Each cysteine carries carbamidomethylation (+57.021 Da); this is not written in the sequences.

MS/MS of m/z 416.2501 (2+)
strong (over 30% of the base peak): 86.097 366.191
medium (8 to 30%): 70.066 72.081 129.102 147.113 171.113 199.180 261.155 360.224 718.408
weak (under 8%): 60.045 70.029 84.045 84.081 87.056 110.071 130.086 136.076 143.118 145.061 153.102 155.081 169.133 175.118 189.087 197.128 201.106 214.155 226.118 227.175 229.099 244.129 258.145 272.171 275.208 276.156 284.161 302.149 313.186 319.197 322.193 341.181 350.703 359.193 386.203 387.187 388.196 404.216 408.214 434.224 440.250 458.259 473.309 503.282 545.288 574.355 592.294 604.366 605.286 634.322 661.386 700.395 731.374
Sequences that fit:
1) LGSTIVNK | 99%
Molecular formula: C36H66N10O12; Error: -0.6 ppm; Intensity explained: 59%; Bond coverage: 7 of 7; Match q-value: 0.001; Taxon: Nezara viridula
Fragment ions:
- L/I immonium, 86.097
- V immonium, 72.081
- y1-H2O, 129.102
- b2, 171.113
- y7, 718.408
- y2, 261.155
- y1, 147.113
- y3, 360.224
- y6, 661.386
- K-NH3 immonium, 84.081
- a2, 143.118
- y1-NH3, 130.086
- y4, 473.309
- y7-H2O, 700.395
- S immonium, 60.045
- b4, 359.193
- y5, 574.355
- y6-H2O++, 322.193
- b4-H2O, 341.181
- b2-H2O, 153.102
- b3, 258.145
- N immonium, 87.056
- internal GS, 145.061
- y2-NH3, 244.129
- y7-H2O++, 350.703
- internal ST, 189.087

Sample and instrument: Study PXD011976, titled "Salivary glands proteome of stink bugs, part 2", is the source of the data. The sample is from Nezara viridula. Experimental condition: material: salivary glands; sex and stage: mature female; extract: soluble protein extract, trypsin digest. The sample was digested using trypsin. Run on Q Exactive Plus.